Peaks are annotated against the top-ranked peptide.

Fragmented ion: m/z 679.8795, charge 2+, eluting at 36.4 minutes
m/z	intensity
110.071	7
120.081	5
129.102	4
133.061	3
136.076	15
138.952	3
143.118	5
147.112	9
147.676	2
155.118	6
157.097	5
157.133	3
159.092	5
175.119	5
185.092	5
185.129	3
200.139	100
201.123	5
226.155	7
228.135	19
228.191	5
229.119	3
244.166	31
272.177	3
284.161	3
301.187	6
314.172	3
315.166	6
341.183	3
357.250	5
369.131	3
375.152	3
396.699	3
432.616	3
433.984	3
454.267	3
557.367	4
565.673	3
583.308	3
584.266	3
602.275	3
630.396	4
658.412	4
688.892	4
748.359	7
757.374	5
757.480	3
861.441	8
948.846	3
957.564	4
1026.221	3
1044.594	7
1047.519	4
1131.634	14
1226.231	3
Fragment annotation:
ion	m/z
y1 +K	147.112
y2 +P	244.166
y3 +L	357.250
y5 +SL	557.367
y6 +T	658.412
y7 +V	757.480
y9 +EA	957.564
y10 +S	1044.594
y11 +S	1131.634
b2 +[Carbamidomethyl]-GL	228.135
b3 +S	315.166
b6 +SEA	602.275
y1-H2O	129.102
y2-H2O	226.155
b6-H2O	584.266
a2	200.139
LS internal	201.123
SSEA internal	375.152
Best candidate: [Carbamidomethyl]-GLSSEAVTSLLPK (0.70); or something unlisted (0.30)
Observed mass: 1357.744 Da

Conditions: Digestion enzyme: trypsin. Tandem mass spectra were obtained on Q Exactive.